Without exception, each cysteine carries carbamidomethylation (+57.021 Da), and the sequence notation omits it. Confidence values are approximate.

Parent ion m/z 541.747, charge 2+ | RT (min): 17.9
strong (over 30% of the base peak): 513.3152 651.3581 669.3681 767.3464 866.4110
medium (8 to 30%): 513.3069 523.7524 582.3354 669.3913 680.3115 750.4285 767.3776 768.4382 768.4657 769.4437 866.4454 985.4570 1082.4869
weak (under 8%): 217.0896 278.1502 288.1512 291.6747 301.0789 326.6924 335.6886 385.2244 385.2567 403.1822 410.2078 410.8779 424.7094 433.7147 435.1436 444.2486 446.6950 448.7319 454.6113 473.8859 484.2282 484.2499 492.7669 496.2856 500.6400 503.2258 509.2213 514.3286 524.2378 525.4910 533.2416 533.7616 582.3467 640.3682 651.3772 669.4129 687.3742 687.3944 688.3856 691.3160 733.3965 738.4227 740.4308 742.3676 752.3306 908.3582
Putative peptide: SEVSS(ph)PIQR
Probability: 0.99
Mods: phosphorylation on S5; Formula: C41H72N13O19P; Monoisotopic mass: 1081.4805 Da; Explained intensity: 55%; Backbone bonds with an ion: 4 of 8; Measured neutral mass: 1081.479 Da; Order taken from the database: S1-E2, P6-R9
What each peak is: {"513.3152": "y4", "680.3115": "y5", "767.3464": "y6", "866.4110": "y7", "433.7147": "y7 2+", "403.1822": "b4", "496.2856": "y4-NH3", "582.3354": "y5-H3PO4", "291.6747": "y5-H3PO4 2+", "669.3681": "y6-H3PO4", "768.4382": "y7-H3PO4", "424.7094": "y7-H2O 2+", "288.1512": "a3", "533.2416": "p-NH3 2+", "1082.4869": "p"}

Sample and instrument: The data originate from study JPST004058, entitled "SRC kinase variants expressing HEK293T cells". Sample origin: Homo sapiens. Sample details: strain: HEK293T; material: cell lysate; extract: TiO2 phosphopeptide enrichment; genotype: GFP only (control). Digestion enzyme: trypsin.